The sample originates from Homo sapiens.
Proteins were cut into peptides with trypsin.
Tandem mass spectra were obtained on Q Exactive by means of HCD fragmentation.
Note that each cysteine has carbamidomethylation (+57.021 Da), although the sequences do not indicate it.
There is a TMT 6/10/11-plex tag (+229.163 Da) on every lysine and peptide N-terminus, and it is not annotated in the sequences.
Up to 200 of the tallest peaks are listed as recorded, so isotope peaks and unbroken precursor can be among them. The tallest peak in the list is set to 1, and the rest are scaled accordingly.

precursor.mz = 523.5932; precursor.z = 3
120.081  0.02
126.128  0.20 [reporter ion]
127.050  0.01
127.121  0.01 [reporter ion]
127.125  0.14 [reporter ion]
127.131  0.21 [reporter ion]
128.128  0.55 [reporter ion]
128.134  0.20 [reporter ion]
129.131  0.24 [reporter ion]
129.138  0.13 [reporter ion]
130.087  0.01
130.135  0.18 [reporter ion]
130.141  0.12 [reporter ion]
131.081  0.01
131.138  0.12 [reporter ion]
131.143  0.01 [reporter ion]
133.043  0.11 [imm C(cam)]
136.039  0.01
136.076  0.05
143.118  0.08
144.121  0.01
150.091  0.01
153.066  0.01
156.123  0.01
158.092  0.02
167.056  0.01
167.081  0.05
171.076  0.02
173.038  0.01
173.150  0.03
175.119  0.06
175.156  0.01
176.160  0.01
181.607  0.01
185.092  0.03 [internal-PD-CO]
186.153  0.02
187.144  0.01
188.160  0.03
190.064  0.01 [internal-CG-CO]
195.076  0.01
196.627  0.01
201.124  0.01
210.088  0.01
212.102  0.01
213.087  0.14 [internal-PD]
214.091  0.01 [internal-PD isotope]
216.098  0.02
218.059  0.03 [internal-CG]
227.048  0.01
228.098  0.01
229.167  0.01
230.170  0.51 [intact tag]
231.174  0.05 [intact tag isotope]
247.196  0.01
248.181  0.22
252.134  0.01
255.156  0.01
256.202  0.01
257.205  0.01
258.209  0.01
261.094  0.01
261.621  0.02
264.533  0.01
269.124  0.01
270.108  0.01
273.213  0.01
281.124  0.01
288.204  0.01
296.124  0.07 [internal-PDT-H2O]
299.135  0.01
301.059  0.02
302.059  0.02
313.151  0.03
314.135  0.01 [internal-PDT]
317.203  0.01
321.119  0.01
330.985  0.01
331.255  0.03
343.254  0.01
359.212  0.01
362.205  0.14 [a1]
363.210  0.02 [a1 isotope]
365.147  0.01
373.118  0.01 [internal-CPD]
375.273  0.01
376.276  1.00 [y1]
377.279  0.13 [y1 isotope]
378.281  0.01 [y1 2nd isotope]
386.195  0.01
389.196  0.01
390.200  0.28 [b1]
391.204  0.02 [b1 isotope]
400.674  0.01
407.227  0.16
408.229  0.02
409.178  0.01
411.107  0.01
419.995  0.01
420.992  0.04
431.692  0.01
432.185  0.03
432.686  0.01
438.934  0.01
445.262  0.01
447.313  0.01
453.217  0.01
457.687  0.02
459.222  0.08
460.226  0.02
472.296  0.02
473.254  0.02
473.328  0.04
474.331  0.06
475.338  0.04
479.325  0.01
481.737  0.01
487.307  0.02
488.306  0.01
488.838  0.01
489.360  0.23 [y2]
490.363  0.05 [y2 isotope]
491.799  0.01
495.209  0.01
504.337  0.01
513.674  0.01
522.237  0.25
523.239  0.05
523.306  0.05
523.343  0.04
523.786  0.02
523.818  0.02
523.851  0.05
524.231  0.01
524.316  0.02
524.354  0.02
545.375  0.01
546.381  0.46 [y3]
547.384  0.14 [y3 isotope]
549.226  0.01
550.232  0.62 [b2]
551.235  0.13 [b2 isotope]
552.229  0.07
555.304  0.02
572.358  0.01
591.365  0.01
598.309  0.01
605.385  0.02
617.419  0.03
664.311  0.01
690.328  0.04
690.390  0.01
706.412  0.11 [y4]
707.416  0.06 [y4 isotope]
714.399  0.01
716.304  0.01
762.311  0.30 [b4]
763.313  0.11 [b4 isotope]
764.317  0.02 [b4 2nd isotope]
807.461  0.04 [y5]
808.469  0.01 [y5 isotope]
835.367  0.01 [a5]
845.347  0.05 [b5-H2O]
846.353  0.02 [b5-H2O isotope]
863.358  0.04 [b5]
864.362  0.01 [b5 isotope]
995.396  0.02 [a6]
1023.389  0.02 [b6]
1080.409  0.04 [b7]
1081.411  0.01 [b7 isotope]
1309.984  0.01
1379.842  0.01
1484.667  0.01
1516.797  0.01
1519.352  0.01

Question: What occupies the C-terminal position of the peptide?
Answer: Lysine, symbol K.

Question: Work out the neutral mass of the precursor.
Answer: (m/z − 1.00728) × 3 = 1567.758 Da.

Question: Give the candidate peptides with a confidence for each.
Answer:
#1 CCPDTCGIK (secure, 99%)

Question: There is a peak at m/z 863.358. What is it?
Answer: m/z 863.358, ion b5, the first 5 residues (CCPDT), charge 1+.